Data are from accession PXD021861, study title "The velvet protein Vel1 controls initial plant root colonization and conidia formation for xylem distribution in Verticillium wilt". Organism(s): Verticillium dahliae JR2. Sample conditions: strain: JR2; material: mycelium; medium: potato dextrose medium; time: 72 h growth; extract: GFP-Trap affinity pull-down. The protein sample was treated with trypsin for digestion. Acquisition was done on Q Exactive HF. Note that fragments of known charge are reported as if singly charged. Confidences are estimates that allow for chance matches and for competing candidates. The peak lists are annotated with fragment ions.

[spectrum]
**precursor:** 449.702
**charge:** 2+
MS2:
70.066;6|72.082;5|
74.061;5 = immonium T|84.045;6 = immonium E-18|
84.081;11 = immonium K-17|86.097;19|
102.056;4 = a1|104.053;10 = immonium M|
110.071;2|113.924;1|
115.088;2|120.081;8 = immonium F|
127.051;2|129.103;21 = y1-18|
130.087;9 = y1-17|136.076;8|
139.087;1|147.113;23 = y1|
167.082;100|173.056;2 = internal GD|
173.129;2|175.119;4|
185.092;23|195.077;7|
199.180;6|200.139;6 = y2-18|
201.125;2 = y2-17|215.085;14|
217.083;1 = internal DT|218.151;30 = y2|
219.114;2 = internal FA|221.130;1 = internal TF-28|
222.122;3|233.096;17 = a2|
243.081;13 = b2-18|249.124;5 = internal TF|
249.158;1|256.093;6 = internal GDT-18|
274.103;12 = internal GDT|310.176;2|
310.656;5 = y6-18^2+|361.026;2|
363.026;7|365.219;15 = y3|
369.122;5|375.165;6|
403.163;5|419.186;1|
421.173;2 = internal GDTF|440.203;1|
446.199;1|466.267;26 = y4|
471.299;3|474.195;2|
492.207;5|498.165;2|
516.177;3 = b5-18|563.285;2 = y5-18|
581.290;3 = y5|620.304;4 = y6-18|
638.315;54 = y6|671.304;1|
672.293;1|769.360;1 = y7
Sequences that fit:
  EMGDTFAK (confidence 99%)
Modified residues: none; Share of listed intensity explained: 55%; Bond coverage: 7 of 7